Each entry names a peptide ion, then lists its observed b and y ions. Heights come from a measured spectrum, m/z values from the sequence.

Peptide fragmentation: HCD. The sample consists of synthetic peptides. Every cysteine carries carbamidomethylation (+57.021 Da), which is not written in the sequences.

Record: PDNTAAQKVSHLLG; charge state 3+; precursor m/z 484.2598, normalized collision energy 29
1012.506[2.0] "b10",952.557[3.0] "y9",881.520[3.0] "y8",
753.462[10.0] "y7",698.310[4.0] "b7",677.360[16.0] "y13++",
631.828[37.0] "b12++",625.367[8.0] "y6",575.286[100.0] "b11++",
570.252[10.0] "b6",562.825[5.0] "y11++",526.298[9.0] "y5",
506.757[3.0] "b10++",499.215[13.0] "b5",476.782[2.0] "y9++",
463.241[3.0] "b9++",439.266[6.0] "y4",428.178[12.0] "b4",
327.130[10.0] "b3",302.207[4.0] "y3",213.087[20.0] "b2",
189.123[33.0] "y2"

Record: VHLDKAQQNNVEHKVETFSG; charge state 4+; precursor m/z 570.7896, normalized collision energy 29
1033.495[3.0] "y9",986.006[3.0] "b17++",935.482[5.0] "b16++",
904.452[5.0] "y8",870.961[4.0] "b15++",821.426[6.0] "b14++",
757.379[7.0] "b13++",735.706[3.0] "b19+++",727.694[5.0] "y19+++",
706.696[23.0] "b18+++",688.849[5.0] "b12++",682.008[15.0] "y18+++",
657.673[32.0] "b17+++",644.313[4.0] "y17+++",624.328[23.0] "b11++",
623.990[12.0] "b16+++",580.976[6.0] "b15+++",574.794[20.0] "b10++",
566.785[20.0] "y10++",547.953[6.0] "b14+++",517.773[7.0] "b9++",
505.255[5.0] "b13+++",465.246[5.0] "b4",460.751[2.0] "b8++",
452.730[2.0] "y8++",383.532[2.0] "b10+++",350.219[14.0] "b3",
310.140[5.0] "y3",237.135[81.0] "b2",222.131[2.0] "b6+++",
163.071[100.0] "y2"

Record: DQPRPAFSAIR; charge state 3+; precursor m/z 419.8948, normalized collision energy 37
761.430[92.0] "y7",664.378[12.0] "y6",593.341[16.0] "y5",
507.796[100.0] "y9++",497.247[2.0] "b4",459.269[9.0] "y8++",
446.272[37.0] "y4",381.219[5.0] "y7++",359.240[15.0] "y3",
288.203[11.0] "y2",244.093[15.0] "b2",175.119[54.0] "y1"

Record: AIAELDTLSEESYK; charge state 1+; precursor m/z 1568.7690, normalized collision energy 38
855.409[17.0] "y7",742.325[39.0] "y6",655.293[15.0] "y5",
613.319[17.0] "b6",526.251[30.0] "y4",498.292[14.0] "b5",
397.208[53.0] "y3",385.208[89.0] "b4",310.176[42.0] "y2",
256.166[75.0] "b3",185.128[100.0] "b2",147.113[43.0] "y1"

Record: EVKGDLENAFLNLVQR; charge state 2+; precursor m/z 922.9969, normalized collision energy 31
1616.875[9.0] "y14",1488.781[82.0] "y13",1443.748[2.0] "b13",
1431.759[19.0] "y12",1330.664[2.0] "b12",1316.732[39.0] "y11",
1216.621[4.0] "b11",1203.648[60.0] "y10",1103.537[3.0] "b10",
1074.605[71.0] "y9",960.562[46.0] "y8",956.468[5.0] "b9",
889.525[59.0] "y7",885.431[4.0] "b8",858.476[10.0] "y15++",
808.941[100.0] "y14++",771.388[6.0] "b7",742.457[40.0] "y6",
642.346[8.0] "b6",629.373[39.0] "y5",529.262[16.0] "b5",
515.330[17.0] "y4",414.235[21.0] "b4",402.246[22.0] "y3",
357.213[4.0] "b3",303.178[24.0] "y2",229.118[7.0] "b2",
175.119[27.0] "y1"

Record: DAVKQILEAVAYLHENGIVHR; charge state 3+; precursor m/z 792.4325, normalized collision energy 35
1308.681[14.0] "y11",1237.644[22.0] "y10",1138.647[12.0] "b11",
1074.580[39.0] "y9",1067.609[5.0] "b10",1045.579[20.0] "y18++",
983.026[4.0] "b18++",981.531[34.0] "y17++",968.541[26.0] "b9",
961.496[91.0] "y8",926.484[5.0] "b17++",917.502[37.0] "y16++",
897.504[14.0] "b8",860.960[50.0] "y15++",840.951[5.0] "b15++",
824.437[64.0] "y7",804.418[24.0] "y14++",776.430[3.0] "b14++",
768.461[14.0] "b7",739.897[28.0] "y13++",704.378[16.0] "y12++",
695.395[53.0] "y6",655.377[46.0] "b6",654.844[23.0] "y11++",
619.325[24.0] "y10++",581.352[52.0] "y5",569.827[11.0] "b11++",
542.293[53.0] "b5",537.794[20.0] "y9++",484.774[35.0] "b9++",
481.252[81.0] "y8++",449.256[31.0] "b8++",414.235[17.0] "b4",
411.246[31.0] "y3",384.734[6.0] "b7++",348.201[4.0] "y6++",
328.192[2.0] "b6++",312.178[34.0] "y2",286.140[56.0] "b3",
187.071[77.0] "b2",175.119[100.0] "y1"

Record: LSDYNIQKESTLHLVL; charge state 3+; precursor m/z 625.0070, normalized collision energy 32
1279.616[13.0] "b11",1167.673[12.0] "y10",1039.615[14.0] "y9",
911.520[12.0] "y8",880.465[89.0] "y15++",871.460[12.0] "b15++",
836.949[41.0] "y14++",821.925[8.0] "b14++",782.477[11.0] "y7",
779.435[20.0] "y13++",765.383[100.0] "b13++",706.341[5.0] "b6",
697.904[15.0] "y12++",640.882[8.0] "y11++",593.257[18.0] "b5",
481.313[24.0] "y4",479.214[4.0] "b4",344.254[4.0] "y3",
316.150[14.0] "b3",231.170[18.0] "y2",201.123[61.0] "b2",
132.102[10.0] "y1"

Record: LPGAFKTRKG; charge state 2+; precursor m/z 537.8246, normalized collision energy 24
961.558[3.0] "y9",871.515[2.0] "b8",864.505[15.0] "y8",
807.484[2.0] "y7",736.446[10.0] "y6",614.366[3.0] "b6",
589.378[6.0] "y5",500.309[16.0] "b9++",486.271[4.0] "b5",
481.283[100.0] "y9++",461.283[5.0] "y4",436.261[1.0] "b8++",
432.756[17.0] "y8++",404.245[2.0] "y7++",339.203[5.0] "b4",
211.144[6.0] "b2",204.134[1.0] "y2"

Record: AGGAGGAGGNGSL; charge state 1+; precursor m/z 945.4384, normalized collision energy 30
814.344[41.0] "b12",727.312[72.0] "b11",689.321[75.0] "y9",
670.290[73.0] "b10",575.278[42.0] "y7",504.241[100.0] "y6",
442.204[86.0] "b7",371.167[100.0] "b6",314.146[57.0] "b5",
257.124[36.0] "b4",186.087[30.0] "b3"

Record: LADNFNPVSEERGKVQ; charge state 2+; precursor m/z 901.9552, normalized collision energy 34
1618.782[2.0] "y14",1557.766[2.0] "b14",1503.755[2.0] "y13",
1389.712[7.0] "y12",1372.649[2.0] "b12",1242.644[30.0] "y11",
1128.601[100.0] "y10",1031.548[9.0] "y9",932.480[27.0] "y8",
845.448[8.0] "y7",828.921[3.0] "b15++",809.895[1.0] "y14++",
772.362[2.0] "b7",752.381[2.0] "y13++",716.405[11.0] "y6",
695.360[1.0] "y12++",675.310[4.0] "b6",621.826[3.0] "y11++",
587.362[8.0] "y5",564.804[11.0] "y10++",561.267[13.0] "b5",
431.261[2.0] "y4",414.198[11.0] "b4",374.240[1.0] "y3",
300.155[9.0] "b3",246.145[6.0] "y2",185.128[11.0] "b2",
147.076[7.0] "y1"